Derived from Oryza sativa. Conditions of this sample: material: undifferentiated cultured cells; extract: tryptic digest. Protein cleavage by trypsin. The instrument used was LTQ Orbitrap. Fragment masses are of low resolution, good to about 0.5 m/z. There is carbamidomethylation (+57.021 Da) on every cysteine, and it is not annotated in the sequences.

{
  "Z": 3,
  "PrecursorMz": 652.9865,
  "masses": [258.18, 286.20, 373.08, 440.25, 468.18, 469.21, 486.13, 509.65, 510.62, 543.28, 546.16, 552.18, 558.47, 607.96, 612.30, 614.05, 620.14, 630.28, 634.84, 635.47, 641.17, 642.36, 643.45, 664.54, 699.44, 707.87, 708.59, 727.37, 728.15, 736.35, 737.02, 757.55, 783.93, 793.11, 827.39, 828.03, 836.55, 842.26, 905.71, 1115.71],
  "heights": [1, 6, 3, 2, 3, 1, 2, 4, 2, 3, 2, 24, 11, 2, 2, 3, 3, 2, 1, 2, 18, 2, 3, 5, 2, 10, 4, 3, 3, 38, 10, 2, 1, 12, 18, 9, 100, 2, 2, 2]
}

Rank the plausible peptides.
#1 VWSLGSPDPNFTLDGHSK - 0.99

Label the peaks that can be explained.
[(836.55, "y16++"), (736.35, "y14++"), (827.39, "y16-H2O++"), (793.11, "y15++"), (558.47, "y10++"), (707.87, "y13++ or b13++"), (286.20, "b2+"), (664.54, "y12++"), (509.65, "y9++"), (468.18, "b4-H2O+"), (620.14, "y17+++"), (727.37, "b7+"), (373.08, "b3+"), (630.28, "b6+"), (612.30, "b6-H2O+"), (469.21, "b4-H2O+ iso1")]

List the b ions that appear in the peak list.
b2, b3, b6 and b7.

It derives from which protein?
Coatomer subunit beta'-2 (Os02g0209100, Q6H8D5), residues 169 to 186; it is shared, with other genes numbering 3.

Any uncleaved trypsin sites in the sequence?
No missed cleavages.

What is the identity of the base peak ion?
Ion: y16++. m/z: 836.55. Corresponds to the last 16 residues (SLGSPDPNFTLDGHSK), charge 2+.